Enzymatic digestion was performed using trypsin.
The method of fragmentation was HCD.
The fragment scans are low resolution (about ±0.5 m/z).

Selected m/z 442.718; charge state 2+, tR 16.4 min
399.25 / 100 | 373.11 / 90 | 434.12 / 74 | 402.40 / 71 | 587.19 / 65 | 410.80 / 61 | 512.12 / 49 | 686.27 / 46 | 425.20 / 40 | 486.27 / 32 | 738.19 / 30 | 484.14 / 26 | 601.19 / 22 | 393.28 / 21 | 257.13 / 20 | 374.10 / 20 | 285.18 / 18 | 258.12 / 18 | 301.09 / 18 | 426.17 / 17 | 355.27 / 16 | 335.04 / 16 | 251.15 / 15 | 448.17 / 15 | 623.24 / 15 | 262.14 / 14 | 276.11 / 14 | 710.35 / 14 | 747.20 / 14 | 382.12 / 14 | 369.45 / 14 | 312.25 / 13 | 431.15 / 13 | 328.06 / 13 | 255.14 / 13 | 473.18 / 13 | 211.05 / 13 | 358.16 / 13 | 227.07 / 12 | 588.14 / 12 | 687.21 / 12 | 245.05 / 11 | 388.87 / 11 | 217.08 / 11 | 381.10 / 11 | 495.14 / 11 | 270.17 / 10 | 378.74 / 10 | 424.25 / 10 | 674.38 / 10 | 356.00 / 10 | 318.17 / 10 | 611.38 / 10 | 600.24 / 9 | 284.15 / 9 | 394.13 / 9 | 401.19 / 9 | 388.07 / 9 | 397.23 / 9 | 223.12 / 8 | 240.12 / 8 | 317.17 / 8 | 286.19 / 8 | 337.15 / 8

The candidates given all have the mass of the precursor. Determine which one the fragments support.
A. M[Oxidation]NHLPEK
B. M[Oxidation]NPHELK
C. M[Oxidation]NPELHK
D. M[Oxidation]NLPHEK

A, peptide M[Oxidation]NHLPEK. The number of matched b and y ions is 10 for A, 6 for B, 8 for C and 7 for D.

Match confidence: 0.99
Marked peaks: b3 at 399.25, y3 at 373.11, b4 at 512.12, y4 at 486.27, b6 at 738.19, y3 M+1 at 374.10, y5 at 623.24, b2 at 262.14, y2 at 276.11, b3-17 at 382.12, y5^2 at 312.25, b2-17 at 245.05, b3-18 at 381.10, b4-17 at 495.14